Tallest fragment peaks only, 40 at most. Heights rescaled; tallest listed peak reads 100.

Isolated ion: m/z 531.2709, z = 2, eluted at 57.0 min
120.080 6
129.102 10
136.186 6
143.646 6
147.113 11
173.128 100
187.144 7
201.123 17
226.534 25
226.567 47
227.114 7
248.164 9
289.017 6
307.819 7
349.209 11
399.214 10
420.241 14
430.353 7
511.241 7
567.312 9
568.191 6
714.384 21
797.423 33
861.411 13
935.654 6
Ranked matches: {"SIM[Oxidation]FFATTK": "very strong, 99%"}
Calculated mass: 1060.5263 Da
Error: +0.9 ppm
Bonds covered: 7 of 8
Protein: Pyruvate, phosphate dikinase (SAMN02745226_00613, A0A1M7S7Q3)
Neutral mass: 1060.527 Da
Residues the ladder does not order: S1-I2
Interpreted peaks:
120.080 6 imm F
129.102 10 y1-H2O
136.186 6 unassigned
143.646 6 unassigned
147.113 11 y1
173.128 100 a2
187.144 7 unassigned
201.123 17 b2
226.534 25 unassigned
226.567 47 unassigned
227.114 7 unassigned
248.164 9 y2
289.017 6 unassigned
307.819 7 unassigned
349.209 11 y3
399.214 10 unassigned
420.241 14 y4
430.353 7 unassigned
511.241 7 unassigned
567.312 9 y5
568.191 6 unassigned
714.384 21 y6
797.423 33 y7-CH4SO
861.411 13 y7
935.654 6 unassigned

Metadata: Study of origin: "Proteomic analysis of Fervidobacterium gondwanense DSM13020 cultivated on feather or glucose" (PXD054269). Derived from Fervidobacterium gondwanense DSM 13020. The peptides come from proteins digested with trypsin. The spectra were recorded on Orbitrap Exploris 480.